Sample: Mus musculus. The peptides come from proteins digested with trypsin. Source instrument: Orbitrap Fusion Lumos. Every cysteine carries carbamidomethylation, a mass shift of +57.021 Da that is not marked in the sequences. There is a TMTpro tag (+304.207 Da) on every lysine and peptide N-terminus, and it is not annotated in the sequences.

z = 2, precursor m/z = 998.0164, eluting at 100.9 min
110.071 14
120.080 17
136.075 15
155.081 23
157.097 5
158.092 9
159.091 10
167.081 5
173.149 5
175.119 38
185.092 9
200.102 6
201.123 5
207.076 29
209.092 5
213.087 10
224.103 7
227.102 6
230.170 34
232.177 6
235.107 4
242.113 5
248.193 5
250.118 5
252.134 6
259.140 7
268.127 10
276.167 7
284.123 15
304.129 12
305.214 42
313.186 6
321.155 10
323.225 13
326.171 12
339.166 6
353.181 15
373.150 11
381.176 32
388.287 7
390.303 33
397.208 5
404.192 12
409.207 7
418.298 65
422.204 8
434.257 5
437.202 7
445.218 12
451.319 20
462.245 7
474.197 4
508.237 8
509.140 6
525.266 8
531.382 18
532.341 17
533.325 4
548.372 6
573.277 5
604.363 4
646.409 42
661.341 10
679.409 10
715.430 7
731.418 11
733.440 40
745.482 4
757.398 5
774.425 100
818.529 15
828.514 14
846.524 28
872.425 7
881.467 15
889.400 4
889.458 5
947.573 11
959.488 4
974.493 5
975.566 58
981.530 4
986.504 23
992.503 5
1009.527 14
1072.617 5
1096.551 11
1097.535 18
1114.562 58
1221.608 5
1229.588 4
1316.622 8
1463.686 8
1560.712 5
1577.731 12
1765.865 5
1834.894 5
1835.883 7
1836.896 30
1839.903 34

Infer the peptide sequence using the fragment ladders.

The precursor at m/z 998.0164, charge 2+, has a neutral mass of 1994.018 Da.

y series, C-terminal residue first, counted from water plus a proton (19.018):
y1 175.119: +156.101 = R
y2 276.167: +101.048 = T
y3 462.245: +186.078 = W
y5 661.341: +199.096 = a gap that could be A + Q
y6 774.425: +113.084 = L/I
y7 889.458: +115.033 = D
y8 986.504: +97.046 = P
y9 1114.562: +128.058 = Q
y10 1229.588: +115.026 = D
y11 1316.622: +87.034 = S
y12 1463.686: +147.064 = F
y13 1577.731: +114.045 = N
From the end of the y ladder to the whole peptide (MH+): 417.29 = L/I with the terminal +304.21

Series: b; read from: N-terminus; start: a proton (1.007):
b1 418.298: +417.291 = L/I with the terminal +304.21
b2 532.341: +114.043 = N
b3 679.409: +147.068 = F
b5 881.467: +202.058 = a gap that could be A + M, or D + S
b6 1009.527: +128.060 = Q
b8 1221.608: +212.081 = a gap that could be D + P

That gives LNFSDQPDL<199.096>WTR; these steps do not settle the rest. L is written for L/I.

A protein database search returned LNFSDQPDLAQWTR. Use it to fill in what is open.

199.096: AQ, 199.096 by calculation
Whole peptide: calculated 1994.018 Da, measured 1994.018.

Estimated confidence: 0.99
Ions assigned: 175.119 (y(1)); 276.167 (y(2)); 462.245 (y(3)); 661.341 (y(5)); 774.425 (y(6)); 889.458 (y(7)); 986.504 (y(8)); 1114.562 (y(9)); 1229.588 (y(10)); 1316.622 (y(11)); 1463.686 (y(12)); 1577.731 (y(13)); 418.298 (b(1)); 532.341 (b(2)); 679.409 (b(3)); 881.467 (b(5)); 1009.527 (b(6)); 1221.608 (b(8)); 158.092 (y(1)-NH3); 259.140 (y(2)-NH3); 445.218 (y(3)-NH3); 573.277 (y(4)-NH3); 757.398 (y(6)-NH3); 872.425 (y(7)-NH3); 1096.551 (y(9)-H2O); 1097.535 (y(9)-NH3); 1560.712 (y(13)-NH3); 992.503 (b(6)-NH3); 390.303 (a(1)); 981.530 (a(6)); 313.186 (int LAQ); 326.171 (int PDL); 397.208 (int PDLA); 525.266 (int PDLAQ); 120.080 (imm F); 159.091 (imm W); 305.214 (tag ion)